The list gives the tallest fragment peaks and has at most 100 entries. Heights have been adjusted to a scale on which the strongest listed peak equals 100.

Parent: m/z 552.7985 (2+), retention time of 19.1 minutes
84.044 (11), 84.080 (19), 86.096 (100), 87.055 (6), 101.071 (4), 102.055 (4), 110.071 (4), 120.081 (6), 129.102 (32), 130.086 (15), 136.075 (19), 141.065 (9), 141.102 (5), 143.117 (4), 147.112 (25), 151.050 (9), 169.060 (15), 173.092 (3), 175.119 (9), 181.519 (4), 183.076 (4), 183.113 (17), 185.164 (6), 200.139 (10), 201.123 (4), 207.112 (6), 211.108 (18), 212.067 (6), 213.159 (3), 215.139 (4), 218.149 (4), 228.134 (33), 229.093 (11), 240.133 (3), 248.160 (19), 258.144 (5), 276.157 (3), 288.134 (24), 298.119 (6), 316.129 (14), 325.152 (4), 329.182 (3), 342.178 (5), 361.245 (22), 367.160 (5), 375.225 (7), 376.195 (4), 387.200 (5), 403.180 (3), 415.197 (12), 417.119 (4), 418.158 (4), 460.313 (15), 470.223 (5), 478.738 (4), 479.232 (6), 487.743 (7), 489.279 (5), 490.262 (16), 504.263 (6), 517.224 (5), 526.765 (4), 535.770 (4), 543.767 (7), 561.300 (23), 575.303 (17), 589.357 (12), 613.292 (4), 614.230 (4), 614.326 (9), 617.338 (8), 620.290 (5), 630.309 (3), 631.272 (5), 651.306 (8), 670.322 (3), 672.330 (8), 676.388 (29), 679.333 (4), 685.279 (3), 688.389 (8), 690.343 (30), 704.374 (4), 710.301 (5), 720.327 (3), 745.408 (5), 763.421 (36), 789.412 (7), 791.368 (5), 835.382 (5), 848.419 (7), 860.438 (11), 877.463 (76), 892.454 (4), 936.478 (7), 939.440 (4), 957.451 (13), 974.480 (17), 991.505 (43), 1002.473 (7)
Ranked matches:
1) INNSSEVLTK	near certain, 99%
Elemental formula: C46H81N13O18 | Theoretical neutral mass: 1103.5823 Da | Backbone bonds with an ion: 9 of 9 | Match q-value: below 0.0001 | Observed mass: 1103.582 Da | Stretches of unproven order: none
Fragment assignments: 86.096 imm L/I, 877.463 y8, 991.505 y9, 763.421 y7, 228.134 b2, 129.102 y1-H2O, 676.388 y6, 147.112 y1, 361.245 y3, 84.080 imm K-NH3, 248.160 y2, 211.108 b2-NH3, 974.480 y9-NH3, 130.086 y1-NH3, 460.313 y4, 589.357 y5, 84.044 imm E-H2O, 229.093 int(NN), 860.438 y8-NH3, 200.139 a2, 487.743 y9-NH3^2, 87.055 imm N, 185.164 int(VL-CO), 745.408 y7-H2O, 342.178 b3, 418.158 int(NSSE), 102.055 imm E, 325.152 b3-NH3, 215.139 int(LT), 403.180 int(SSEV), 213.159 int(VL)

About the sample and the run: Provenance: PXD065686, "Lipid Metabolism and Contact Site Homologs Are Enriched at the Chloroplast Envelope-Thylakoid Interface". The biological source of the sample is Lathyrus oleraceus. Sample details: material: chloroplast membrane fraction; extract: sucrose gradient membrane fraction, in-gel tryptic digest. Proteolytic enzyme: trypsin. The instrument was Orbitrap Eclipse.